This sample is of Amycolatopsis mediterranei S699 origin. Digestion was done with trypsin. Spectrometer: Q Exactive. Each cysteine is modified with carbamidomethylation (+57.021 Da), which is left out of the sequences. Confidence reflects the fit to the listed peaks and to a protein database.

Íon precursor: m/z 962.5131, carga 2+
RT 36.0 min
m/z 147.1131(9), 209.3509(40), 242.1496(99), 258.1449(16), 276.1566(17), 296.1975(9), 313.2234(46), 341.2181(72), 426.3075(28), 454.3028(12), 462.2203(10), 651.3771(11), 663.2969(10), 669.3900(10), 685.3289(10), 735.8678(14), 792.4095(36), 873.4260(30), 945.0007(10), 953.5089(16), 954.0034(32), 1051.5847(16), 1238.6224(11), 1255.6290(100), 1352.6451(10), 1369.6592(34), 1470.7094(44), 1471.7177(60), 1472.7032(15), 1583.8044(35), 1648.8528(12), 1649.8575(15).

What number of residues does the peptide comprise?
Peptide length = 18 residues.

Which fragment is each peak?
mz,ion
147.1131,y1
276.1566,y2
462.2203,y4
663.2969,y6
873.4260,y8
1255.6290,y11
1369.6592,y12
685.3289,y12++
1470.7094,y13
735.8678,y13++
1583.8044,y14
792.4095,y14++
242.1496,b3
341.2181,b4
454.3028,b5
669.3900,b7
1051.5847,b10
1648.8528,b16
258.1449,y2-H2O
1238.6224,y11-NH3
1352.6451,y12-NH3
651.3771,b7-H2O
313.2234,a4
426.3075,a5
953.5089,precursor-H2O++
954.0034,precursor-NH3++
1471.7177,y13 13C
1649.8575,b16 13C

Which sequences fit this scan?
1. AGLVLTNPERPINSGEEK (confidence 0.99)

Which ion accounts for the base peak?
m/z 1255.6290 represents y11, namely the last 11 residues (PERPINSGEEK), charge 1+.

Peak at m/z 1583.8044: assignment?
At m/z 1583.8044 the ion is y14, which denotes the last 14 residues (LTNPERPINSGEEK), charge 1+.

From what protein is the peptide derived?
Glycine amidinotransferase (RAM_32010, A0A9R0P264), residues 258 to 275.